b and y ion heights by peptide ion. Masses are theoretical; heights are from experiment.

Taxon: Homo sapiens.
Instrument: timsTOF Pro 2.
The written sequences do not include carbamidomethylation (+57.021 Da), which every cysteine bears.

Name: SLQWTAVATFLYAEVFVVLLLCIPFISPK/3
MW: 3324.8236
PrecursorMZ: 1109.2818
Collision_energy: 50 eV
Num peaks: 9
331.198 48 y3+
616.309 29 b5+
688.403 62 y6+
786.414 100 b7+
801.487 13 y7+
857.452 42 b8+
961.518 15 y8+
1105.568 27 b10+
1452.752 37 b13+

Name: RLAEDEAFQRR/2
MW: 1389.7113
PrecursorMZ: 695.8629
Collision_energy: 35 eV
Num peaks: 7
331.220 58 y2+
470.272 49 b4+
585.299 56 b5+
677.384 100 y5+
806.427 23 y6+
1050.496 28 y8+
1216.607 93 b10+

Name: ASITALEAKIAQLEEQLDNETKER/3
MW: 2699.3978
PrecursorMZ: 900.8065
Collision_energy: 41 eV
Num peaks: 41
304.162 29 y2+
373.208 23 b4+
388.698 32 y6++
432.257 25 y3+
444.245 70 b5+
446.212 49 y7++
502.754 48 y8++
533.304 11 y4+
535.316 21 b11++
557.329 23 b6+
566.783 34 y9++
599.346 10 b12++
631.305 65 y10++
655.888 11 b13++
695.826 13 y11++
720.409 31 b14++
752.368 60 y12++
757.409 39 b8+
776.390 54 y6+
784.930 11 b15++
851.916 34 y14++
891.417 12 y7+
908.458 59 y15++
963.015 71 b18++
972.505 55 y16++
998.588 22 b10+
1004.501 24 y8+
1008.024 39 y17++
1020.036 20 b19++
1069.625 10 b11+
1072.545 100 y18++
1129.087 28 y19++
1132.559 34 y9+
1164.606 58 y20++
1215.130 11 y21++
1261.602 23 y10+
1263.650 23 b23++
1310.768 25 b13+
1390.645 11 y11+
1503.729 25 y12+
1631.787 20 y13+

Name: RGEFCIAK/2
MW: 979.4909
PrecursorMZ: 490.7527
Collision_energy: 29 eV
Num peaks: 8
218.150 26 y2+
343.172 26 b3+
490.241 50 b4+
491.265 100 y4+
650.271 98 b5+
763.356 66 b6+
824.397 41 y7+
834.393 34 b7+

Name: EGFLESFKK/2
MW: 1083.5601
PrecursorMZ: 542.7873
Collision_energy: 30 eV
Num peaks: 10
275.208 16 y2+
334.140 30 b3+
422.276 59 y3+
509.308 17 y4+
638.351 100 y5+
751.435 72 y6+
810.367 58 b7+
898.503 43 y7+
938.462 14 b8+
955.525 16 y8+

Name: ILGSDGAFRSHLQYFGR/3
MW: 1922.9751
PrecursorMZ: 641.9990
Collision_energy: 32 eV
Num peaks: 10
542.272 11 y4+
543.277 23 b6+
670.331 23 y5+
691.360 40 y11++
719.871 24 y12++
820.900 40 y14++
849.411 100 y15++
905.953 16 y16++
920.474 12 y7+
1141.575 11 b11+

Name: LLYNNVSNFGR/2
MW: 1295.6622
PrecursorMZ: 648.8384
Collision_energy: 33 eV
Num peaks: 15
227.175 31 b2+
232.140 17 y2+
379.209 23 y3+
390.239 12 b3+
493.252 12 y4+
504.282 17 b4+
580.284 100 y5+
618.325 22 b5+
679.352 41 y6+
717.393 25 b6+
793.395 26 y7+
907.438 44 y8+
918.468 5 b8+
1070.501 21 y9+
1183.585 10 y10+

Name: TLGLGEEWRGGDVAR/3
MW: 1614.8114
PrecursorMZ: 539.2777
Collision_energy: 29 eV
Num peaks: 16
215.139 32 b2+
272.160 31 b3+
345.224 45 y3+
458.741 63 y8++
521.769 11 b9++
523.262 10 y9++
571.309 16 b6+
574.294 53 y6+
578.791 20 b11++
587.784 6 y10++
616.294 31 y11++
672.836 6 y12++
700.351 5 b7+
701.347 100 y13++
730.395 11 y7+
757.889 5 y14++

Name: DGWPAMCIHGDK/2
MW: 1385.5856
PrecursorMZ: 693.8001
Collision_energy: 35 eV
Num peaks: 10
319.161 64 y3+
359.135 45 b3+
456.188 32 b4+
456.220 38 y4+
569.304 8 y5+
729.335 36 y6+
818.296 9 b7+
860.375 46 y7+
931.412 27 y8+
1028.465 100 y9+

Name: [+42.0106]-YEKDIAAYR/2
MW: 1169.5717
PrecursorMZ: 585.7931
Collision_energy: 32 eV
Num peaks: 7
338.182 74 y2+
409.219 19 y3+
480.257 94 y4+
593.341 100 y5+
708.367 44 y6+
836.462 43 y7+
965.505 80 y8+

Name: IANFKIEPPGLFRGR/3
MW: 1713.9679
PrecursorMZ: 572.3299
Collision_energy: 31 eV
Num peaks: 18
299.171 7 b3+
401.738 30 y7++
450.264 100 y8++
505.787 62 b9++
514.785 28 y9++
535.310 14 y4+
571.327 40 y10++
635.375 27 y11++
648.394 12 y5+
705.415 20 y6+
708.909 22 y12++
742.425 12 b13++
765.931 20 y13++
801.449 24 y14++
802.468 41 y7+
899.521 21 y8+
1067.588 23 b10+
1141.648 14 y10+

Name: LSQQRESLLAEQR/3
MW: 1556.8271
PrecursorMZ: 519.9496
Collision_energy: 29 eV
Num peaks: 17
303.178 46 y2+
415.212 28 b7++
432.220 46 y3+
457.241 31 b4+
473.254 7 y8++
503.257 100 y4+
551.304 20 y9++
615.333 19 y10++
616.341 46 y5+
679.363 59 y11++
722.879 29 y12++
729.425 40 y6+
742.384 14 b6+
816.457 7 y7+
829.416 28 b7+
942.500 10 b8+
1055.584 20 b9+